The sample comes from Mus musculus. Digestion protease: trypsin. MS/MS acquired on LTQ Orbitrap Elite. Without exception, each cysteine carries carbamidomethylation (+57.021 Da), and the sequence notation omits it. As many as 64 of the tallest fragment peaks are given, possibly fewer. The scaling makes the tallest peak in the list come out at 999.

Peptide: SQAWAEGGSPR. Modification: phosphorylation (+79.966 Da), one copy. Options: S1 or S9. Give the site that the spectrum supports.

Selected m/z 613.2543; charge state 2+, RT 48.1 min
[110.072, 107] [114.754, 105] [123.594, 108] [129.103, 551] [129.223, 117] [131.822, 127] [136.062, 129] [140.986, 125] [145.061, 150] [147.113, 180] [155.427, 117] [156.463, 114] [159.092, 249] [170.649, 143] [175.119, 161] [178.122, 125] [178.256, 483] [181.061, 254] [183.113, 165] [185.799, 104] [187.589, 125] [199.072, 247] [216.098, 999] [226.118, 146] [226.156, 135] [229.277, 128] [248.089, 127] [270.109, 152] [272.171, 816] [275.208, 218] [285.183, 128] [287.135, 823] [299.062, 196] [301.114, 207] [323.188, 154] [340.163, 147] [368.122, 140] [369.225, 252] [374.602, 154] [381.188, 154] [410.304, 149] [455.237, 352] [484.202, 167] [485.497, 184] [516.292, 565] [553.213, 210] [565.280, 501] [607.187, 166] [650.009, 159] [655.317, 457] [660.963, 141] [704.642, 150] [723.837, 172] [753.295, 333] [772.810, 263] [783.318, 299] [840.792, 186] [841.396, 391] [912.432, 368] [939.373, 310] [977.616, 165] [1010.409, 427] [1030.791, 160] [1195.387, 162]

Agreement with b2 at 216.098, b3 at 287.135 and y9 at 1010.409 is found for S9 but not for S1. The site turns out to be S9: SQAWAEGGS[Phospho]PR.

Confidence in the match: 99%
Ions assigned: 159.092 = Imm-W, 175.119 = y1, 199.072 = b2-NH3, 216.098 = b2, 270.109 = b3-NH3, 272.171 = y2, 287.135 = b3, 455.237 = y5-H3PO4, 553.213 = y5, 655.317 = y7-H3PO4, 753.295 = y7, 841.396 = y8-H3PO4, 912.432 = y9-H3PO4, 939.373 = y8, 1010.409 = y9